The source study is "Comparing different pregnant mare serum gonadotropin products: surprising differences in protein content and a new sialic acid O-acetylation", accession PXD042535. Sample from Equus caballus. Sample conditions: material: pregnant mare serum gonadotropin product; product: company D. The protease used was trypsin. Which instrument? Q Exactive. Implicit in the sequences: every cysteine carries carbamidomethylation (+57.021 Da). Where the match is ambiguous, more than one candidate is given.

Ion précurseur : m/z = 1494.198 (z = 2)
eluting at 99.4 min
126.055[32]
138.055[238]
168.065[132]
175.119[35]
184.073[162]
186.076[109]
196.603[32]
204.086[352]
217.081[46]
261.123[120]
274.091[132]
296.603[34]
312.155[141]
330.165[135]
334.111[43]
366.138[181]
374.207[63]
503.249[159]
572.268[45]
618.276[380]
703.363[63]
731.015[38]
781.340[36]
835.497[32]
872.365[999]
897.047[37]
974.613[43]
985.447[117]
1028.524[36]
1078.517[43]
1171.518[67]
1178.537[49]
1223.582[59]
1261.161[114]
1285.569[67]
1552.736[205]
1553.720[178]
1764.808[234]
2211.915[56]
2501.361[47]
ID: DTLYPYLEDIPDPAVNWIPCNNPDR - fairly confident
Explained intensity: 56% | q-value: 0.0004 | From protein: Pantetheinase (VNN1, F6Z129) | Species: Equus caballus | Order not shown by the fragments: D1-T2, Y4-I10, P11-D12, P13-V15, P19-D24
Identified fragments:
872.37 → y7+
618.28 → int PYLED
1764.81 → y15+
1552.74 → y13+
503.25 → int PYLE
312.16 → b3-H2O+
330.17 → b3+
261.12 → int YP
985.45 → y8+
1171.52 → y9+
1285.57 → y10+
374.21 → int LYP
1223.58 → b10+
217.08 → b2+
572.27 → b5-H2O+
175.12 → y1+